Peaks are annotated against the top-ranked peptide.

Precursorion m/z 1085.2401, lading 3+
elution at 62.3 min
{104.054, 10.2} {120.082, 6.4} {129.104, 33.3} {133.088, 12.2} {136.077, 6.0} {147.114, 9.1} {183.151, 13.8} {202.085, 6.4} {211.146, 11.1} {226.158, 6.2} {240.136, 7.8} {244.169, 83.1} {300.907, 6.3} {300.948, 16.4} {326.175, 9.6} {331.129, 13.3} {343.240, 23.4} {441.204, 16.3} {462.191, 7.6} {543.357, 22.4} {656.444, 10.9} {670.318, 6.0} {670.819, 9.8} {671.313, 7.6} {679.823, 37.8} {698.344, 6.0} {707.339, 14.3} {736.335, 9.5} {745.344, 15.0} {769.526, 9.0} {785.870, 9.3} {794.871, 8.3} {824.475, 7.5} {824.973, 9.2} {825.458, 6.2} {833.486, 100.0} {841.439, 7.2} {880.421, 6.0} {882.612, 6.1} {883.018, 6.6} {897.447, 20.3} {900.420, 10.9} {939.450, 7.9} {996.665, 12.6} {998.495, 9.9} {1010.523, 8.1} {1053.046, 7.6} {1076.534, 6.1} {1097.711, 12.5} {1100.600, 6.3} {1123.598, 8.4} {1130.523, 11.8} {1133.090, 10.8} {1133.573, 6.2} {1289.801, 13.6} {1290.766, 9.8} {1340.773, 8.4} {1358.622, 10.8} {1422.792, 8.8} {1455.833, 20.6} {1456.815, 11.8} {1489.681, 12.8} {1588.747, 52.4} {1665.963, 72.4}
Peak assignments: y1 = 147.114; y2 = 244.169; y3 = 343.240; y5 = 543.357; y6 = 656.444; y7 = 769.526; y8 = 882.612; y9 = 996.665; y10 = 1097.711; y12 = 1340.773; y13 = 1455.833; y15 = 1665.963; y15(2+) = 833.486; y16(2+) = 883.018; b2 = 202.085; b3 = 331.129; b7 = 670.318; b9 = 897.447; b10 = 998.495; b14 = 1358.622; b14(2+) = 679.823; b15 = 1489.681; b15(2+) = 745.344; b16 = 1588.747; b16(2+) = 794.871; y1-H2O = 129.104; y2-H2O = 226.158; y15-H2O(2+) = 824.475; y15-NH3(2+) = 824.973; b9-NH3 = 880.421; b14-H2O(2+) = 670.819; b14-NH3(2+) = 671.313; b15-H2O(2+) = 736.335; b16-H2O(2+) = 785.870; internal PI-CO = 183.151; internal PI = 211.146; internal PID = 326.175; internal PIDD = 441.204; Imm-M = 104.054
Suggested sequence: SNEKPGGNITGTSDMVPIDDQTNLLLSIVPK (99%)
Elemental formula: C139H233N37O50S
Calculated mass: 3252.6548 Da
Precursor error: +13.4 ppm
Matched intensity: 77%
Protein match: ABC transporter substrate-binding protein (RAK27_06780, A0AAW9JSW3)
Residues whose order the peaks leave open: S1-N2, K4-G7, N8-I9, G11-D14, P17-I18, D20-Q21, S27-I28

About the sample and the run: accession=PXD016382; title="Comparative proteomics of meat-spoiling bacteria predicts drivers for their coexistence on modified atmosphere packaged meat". Sample details: material: bacterial cells; medium: meat simulation medium; time: exponential growth phase. The digest was prepared with trypsin. Spectra from Q Exactive HF-X, fragmentation method HCD.